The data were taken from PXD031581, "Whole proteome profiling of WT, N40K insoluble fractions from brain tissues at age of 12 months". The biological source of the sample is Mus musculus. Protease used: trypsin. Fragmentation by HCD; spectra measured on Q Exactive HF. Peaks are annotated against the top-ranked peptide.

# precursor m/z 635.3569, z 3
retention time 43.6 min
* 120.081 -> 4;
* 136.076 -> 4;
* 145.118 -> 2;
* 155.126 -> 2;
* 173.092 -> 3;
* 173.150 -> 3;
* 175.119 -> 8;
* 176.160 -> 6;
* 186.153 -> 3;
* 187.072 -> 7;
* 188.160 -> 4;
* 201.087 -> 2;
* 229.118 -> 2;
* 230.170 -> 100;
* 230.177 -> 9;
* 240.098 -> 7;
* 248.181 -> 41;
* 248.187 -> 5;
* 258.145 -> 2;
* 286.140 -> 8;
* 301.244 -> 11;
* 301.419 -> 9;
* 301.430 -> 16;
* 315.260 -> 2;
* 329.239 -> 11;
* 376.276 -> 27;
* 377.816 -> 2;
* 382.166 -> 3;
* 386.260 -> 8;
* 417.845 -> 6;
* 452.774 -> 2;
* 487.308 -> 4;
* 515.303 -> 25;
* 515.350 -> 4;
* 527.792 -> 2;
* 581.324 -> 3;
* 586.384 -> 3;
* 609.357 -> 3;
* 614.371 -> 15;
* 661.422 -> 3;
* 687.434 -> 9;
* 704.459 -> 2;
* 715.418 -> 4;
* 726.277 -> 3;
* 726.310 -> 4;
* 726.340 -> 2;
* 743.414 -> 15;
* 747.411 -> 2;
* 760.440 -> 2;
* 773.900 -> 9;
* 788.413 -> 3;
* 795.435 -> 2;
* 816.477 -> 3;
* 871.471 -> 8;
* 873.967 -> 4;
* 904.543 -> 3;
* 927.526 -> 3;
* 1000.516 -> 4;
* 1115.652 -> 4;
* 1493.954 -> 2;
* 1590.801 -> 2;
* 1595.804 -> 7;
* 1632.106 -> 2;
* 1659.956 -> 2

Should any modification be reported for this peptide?
Yes, this peptide carries a TMT 6/10/11-plex tag on the N-terminus and a TMT 6/10/11-plex tag on K13.

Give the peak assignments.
{"230.170": "intact tag", "286.140": "GEV internal", "301.244": "a1+", "329.239": "b1+", "376.276": "y1+", "386.260": "b2+", "452.774": "y6++", "487.308": "a3+", "515.303": "b3+", "515.350": "y2-NH3+", "581.324": "y8++", "586.384": "y3-NH3+", "614.371": "b4+", "687.434": "y4-NH3+", "704.459": "y4+", "715.418": "a5+", "743.414": "b5+", "788.413": "y12++", "816.477": "y5-NH3+", "871.471": "b6+", "904.543": "y6+", "1000.516": "b7+"}

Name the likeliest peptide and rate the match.
[TMT6plex]-VGEVEQEAETARK[TMT6plex] (99%)

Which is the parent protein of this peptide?
Liprin-alpha-2 (Ppfia2, Q8BSS9), residues 298 to 310.

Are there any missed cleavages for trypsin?
Yes; the enzyme missed 1, after R12.

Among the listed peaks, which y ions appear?
y1, y4, y6, y8 and y12.

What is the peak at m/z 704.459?
The identity of the m/z 704.459 peak is y4+: the last 4 residues (TARK), charge 1+.